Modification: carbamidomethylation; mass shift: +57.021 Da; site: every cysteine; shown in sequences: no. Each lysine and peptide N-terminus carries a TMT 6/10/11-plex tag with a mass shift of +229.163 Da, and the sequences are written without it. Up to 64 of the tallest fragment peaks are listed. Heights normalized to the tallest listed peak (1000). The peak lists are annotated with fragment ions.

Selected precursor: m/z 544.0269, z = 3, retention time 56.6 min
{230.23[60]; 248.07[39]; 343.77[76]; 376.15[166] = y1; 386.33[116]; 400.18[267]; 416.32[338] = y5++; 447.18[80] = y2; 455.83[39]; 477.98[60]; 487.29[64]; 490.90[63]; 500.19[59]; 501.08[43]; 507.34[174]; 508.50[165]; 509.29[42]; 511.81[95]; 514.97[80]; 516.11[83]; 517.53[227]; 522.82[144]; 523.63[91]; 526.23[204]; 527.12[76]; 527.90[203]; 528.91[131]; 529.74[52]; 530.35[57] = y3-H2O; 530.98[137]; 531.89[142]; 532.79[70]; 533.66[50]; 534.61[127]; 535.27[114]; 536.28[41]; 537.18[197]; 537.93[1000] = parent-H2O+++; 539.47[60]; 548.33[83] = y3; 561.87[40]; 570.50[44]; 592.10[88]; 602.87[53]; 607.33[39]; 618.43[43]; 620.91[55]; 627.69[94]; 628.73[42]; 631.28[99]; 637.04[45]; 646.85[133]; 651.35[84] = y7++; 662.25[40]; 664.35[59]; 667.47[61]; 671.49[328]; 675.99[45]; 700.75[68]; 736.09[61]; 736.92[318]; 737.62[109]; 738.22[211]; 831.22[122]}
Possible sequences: {"VKLPWTAK": "95%"}
Elemental formula: C70[13C]12H135N14[15N]3O16; Precursor mass error: +0.1 ppm; Backbone bonds with an ion: 5 of 7; From protein: Beta-1,4 N-acetylgalactosaminyltransferase 1 (B4galnt1, Q09200); Location: 487-494; Observed mass: 1629.059 Da

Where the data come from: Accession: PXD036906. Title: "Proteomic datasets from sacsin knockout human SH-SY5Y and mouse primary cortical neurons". The sample was sourced from Mus musculus. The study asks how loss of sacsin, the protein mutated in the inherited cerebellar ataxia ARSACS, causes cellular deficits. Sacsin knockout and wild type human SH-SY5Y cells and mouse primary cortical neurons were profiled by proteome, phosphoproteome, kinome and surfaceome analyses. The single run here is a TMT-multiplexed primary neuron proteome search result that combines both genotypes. The enzyme used for digestion was trypsin. Fragmentation by CID. The fragment scans are low resolution (about ±0.5 m/z).